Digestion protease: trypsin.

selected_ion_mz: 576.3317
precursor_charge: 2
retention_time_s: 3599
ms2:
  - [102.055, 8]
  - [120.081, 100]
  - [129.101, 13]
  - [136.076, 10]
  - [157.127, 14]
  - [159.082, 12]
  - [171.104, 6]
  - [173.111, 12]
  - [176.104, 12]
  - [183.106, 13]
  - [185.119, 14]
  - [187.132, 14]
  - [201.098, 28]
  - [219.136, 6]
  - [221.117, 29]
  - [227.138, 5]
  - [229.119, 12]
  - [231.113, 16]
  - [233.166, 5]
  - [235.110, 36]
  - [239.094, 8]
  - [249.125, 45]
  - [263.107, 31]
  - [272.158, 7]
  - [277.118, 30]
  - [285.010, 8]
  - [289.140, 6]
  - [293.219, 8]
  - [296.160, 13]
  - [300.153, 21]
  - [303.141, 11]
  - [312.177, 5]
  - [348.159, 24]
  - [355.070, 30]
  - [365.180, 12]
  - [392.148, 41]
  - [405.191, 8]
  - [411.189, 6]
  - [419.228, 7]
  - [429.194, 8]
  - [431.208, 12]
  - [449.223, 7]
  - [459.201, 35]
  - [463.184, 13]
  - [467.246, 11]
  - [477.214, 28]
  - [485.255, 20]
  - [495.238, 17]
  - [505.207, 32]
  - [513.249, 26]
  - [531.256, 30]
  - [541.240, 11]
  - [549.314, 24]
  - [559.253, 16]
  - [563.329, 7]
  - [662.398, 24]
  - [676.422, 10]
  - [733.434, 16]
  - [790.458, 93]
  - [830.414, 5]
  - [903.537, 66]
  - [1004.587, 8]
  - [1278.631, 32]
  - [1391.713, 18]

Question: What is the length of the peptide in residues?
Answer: Length: 10 residues.

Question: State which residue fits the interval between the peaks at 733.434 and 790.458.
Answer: For a gap of 57.024, the match is glycine (G), with residue mass 57.021.

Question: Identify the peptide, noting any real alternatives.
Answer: FTIGAIFLNR - 99%

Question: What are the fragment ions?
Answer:
  120.081 F immonium
  231.113 b2-H2O
  249.125 b2
  272.158 internal TIG
  419.228 b4
  549.314 y4
  662.398 y5
  733.434 y6
  790.458 y7
  903.537 y8
  1004.587 y9